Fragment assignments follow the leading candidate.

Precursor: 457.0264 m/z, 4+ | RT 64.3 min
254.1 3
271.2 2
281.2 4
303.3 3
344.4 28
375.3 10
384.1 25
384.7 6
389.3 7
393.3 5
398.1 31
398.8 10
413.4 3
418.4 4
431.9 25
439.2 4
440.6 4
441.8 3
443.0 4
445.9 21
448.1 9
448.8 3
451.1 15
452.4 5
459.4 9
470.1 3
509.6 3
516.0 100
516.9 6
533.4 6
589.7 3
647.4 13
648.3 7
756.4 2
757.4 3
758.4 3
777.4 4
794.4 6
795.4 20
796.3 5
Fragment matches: 344.4: y6^3; 398.1: b4^2; 418.4: b1; 431.9: y8^3; 445.9: b5-18^2; 459.4: y5^2; 516.0: y6^2; 647.4: y3; 777.4: b4-18; 795.4: b4; 796.3: b4 M+1
Candidates:
1) [TMTpro]-LDN[Deamidated]FINRPVK[TMTpro]	strong
Modified residues: a TMTpro tag on the N-terminus, deamidation on N3 and a TMTpro tag on K10
Chemical formula: C71[13C]14H139N17[15N]4O22
Monoisotopic mass: 1824.0755 Da
Mass error: +0.6 ppm
Share of listed intensity explained: 61%
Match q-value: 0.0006
Measured neutral mass: 1824.076 Da

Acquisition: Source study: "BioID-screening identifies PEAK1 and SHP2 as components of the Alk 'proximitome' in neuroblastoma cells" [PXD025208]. The biological material was derived from Homo sapiens. Streptavidin pull-down of biotinylated proteins, on-bead LysC/trypsin digestion, TMTpro 16-plex labelling, high-pH reversed-phase fractionation into 5 fractions; nanoLC C18 on Orbitrap Fusion Lumos, SPS-MS3 reporter quantitation. Experimental condition: strain: neuroblastoma cell line expressing inducible ALK-BirA*; material: cells; extract: streptavidin pull-down of biotinylated proteins. The sample was digested using trypsin. Which instrument and fragmentation? Orbitrap Fusion Lumos and CID. MS2 resolution: low (0.5 m/z tolerance).